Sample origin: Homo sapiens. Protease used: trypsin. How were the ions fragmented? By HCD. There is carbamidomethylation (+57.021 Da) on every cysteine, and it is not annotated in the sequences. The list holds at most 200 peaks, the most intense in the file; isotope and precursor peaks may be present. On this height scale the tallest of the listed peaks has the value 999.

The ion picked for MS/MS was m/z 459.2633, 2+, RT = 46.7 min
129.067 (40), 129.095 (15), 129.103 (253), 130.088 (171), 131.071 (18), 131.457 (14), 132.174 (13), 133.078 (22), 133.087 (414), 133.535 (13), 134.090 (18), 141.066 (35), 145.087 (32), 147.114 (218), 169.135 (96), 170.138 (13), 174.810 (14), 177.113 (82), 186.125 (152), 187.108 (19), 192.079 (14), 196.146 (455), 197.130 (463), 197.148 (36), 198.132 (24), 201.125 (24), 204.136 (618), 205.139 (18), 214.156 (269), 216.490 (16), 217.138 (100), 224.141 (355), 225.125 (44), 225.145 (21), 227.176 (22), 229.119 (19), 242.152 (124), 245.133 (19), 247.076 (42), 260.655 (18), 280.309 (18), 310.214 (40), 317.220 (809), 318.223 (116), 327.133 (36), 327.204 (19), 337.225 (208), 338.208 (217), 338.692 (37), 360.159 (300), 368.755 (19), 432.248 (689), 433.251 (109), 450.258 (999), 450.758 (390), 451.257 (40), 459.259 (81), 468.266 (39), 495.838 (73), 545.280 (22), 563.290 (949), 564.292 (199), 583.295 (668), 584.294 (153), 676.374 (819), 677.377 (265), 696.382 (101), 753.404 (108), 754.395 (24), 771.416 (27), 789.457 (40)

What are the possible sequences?
* QLLMDLGK: 0.99

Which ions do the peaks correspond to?
450.258 = p-H2O++ | 563.290 = y5 | 676.374 = y6 | 317.220 = y3 | 432.248 = y4 | 583.295 = b5-H2O | 204.136 = y2 | 450.758 = p-H2O++ isotope | 224.141 = b2-H2O | 360.159 = LMD internal | 214.156 = a2 | 677.377 = y6 isotope | 129.103 = y1-H2O | 147.114 = y1 | 338.208 = b3-NH3 | 337.225 = b3-H2O | 564.292 = y5 isotope | 130.088 = y1-NH3 | 584.294 = b5-H2O isotope | 186.125 = y2-H2O | 242.152 = b2 | 318.223 = y3 isotope | 433.251 = y4 isotope | 753.404 = b7-H2O | 696.382 = b6-H2O | 217.138 = LM-CO internal | 459.259 = p++ | 225.125 = b2-NH3 | 247.076 = MD internal | 451.257 = p-H2O++ 2nd isotope | 789.457 = y7 | 468.266 = b4-H2O | 338.692 = y6++ | 771.416 = b7 | 201.125 = DL-CO internal | 545.280 = y5-H2O | 227.176 = LL internal | 225.145 = b2-H2O isotope | 245.133 = LM internal | 187.108 = y2-NH3 | 229.119 = DL internal | 205.139 = y2 isotope

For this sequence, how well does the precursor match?
The calculated m/z equals 459.2599; accordingly, the error equals +7.5 ppm.

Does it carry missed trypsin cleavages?
The peptide contains none.

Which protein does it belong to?
PHD finger protein 20 (PHF20, Q9BVI0), residues 995 to 1002.